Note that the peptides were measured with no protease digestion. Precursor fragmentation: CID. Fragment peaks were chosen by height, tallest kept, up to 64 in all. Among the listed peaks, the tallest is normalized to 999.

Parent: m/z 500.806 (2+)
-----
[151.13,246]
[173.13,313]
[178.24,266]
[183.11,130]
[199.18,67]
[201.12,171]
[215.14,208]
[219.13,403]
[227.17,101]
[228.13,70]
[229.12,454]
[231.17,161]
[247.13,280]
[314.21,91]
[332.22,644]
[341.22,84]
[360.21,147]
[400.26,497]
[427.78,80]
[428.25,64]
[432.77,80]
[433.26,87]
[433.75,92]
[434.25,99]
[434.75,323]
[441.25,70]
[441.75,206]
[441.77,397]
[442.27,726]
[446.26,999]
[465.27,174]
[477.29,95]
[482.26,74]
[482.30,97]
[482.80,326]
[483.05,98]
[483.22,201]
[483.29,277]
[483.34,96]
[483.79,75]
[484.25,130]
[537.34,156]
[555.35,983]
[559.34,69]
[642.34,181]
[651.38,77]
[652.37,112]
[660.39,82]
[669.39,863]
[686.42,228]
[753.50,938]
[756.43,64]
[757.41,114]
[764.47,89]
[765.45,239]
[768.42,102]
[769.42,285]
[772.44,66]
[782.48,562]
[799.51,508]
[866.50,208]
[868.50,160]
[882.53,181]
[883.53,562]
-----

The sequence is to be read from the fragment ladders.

Precursor (2+) at m/z 500.806: neutral mass 999.597 Da.

y fragments, read from the C-terminus, starting with one water and one proton (19.018):
y2 219.13: +200.11 = perhaps L/I + S, or T + V (order unknown)
y3 332.22: +113.09 = L/I
y4 446.26: +114.04 = N
y5 559.34: +113.08 = L/I
y6 660.39: +101.05 = T
Gap between the last y ion and the whole peptide (MH+): 340.21 = a gap, left open

b-ion ladder, read starting at the N-terminus, from a single proton (1.007):
b2 227.17: +226.16 = a gap consistent with L/I + L/I
b3 341.22: +114.05 = N
b4 442.27: +101.05 = T
b5 555.35: +113.08 = L/I
b6 669.39: +114.04 = N
b7 782.48: +113.09 = L/I
b8 883.53: +101.05 = T
(MH+ - H2O) less the final b ion: 99.06 = V

These singly charged ions give only part of the sequence: [226.16]NTLNLTV. I and L are not distinguished.

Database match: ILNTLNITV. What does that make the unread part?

IL accounts for the 226.16 gap (calc. 226.168).
Total: 999.596 Da calculated, 999.597 Da from the precursor.

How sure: near certain
Fragment annotation: {"199.18": "a2", "201.12": "y2-H2O", "215.14": "internal TL", "219.13": "y2", "227.17": "b2", "228.13": "internal LN", "314.21": "y3-H2O", "332.22": "y3", "341.22": "b3", "428.25": "y4-H2O", "442.27": "b4", "446.26": "y4", "537.34": "b5-H2O", "555.35": "b5", "559.34": "y5", "651.38": "b6-H2O", "652.37": "b6-NH3", "660.39": "y6", "669.39": "b6", "756.43": "y7-H2O", "757.41": "y7-NH3", "764.47": "b7-H2O", "765.45": "b7-NH3", "782.48": "b7", "866.50": "b8-NH3", "883.53": "b8"}
Looks chimeric with: SIIGRLLEV [z=2] - y2 247.13, y3 360.21, y6 686.42, b7 753.50, y7 799.51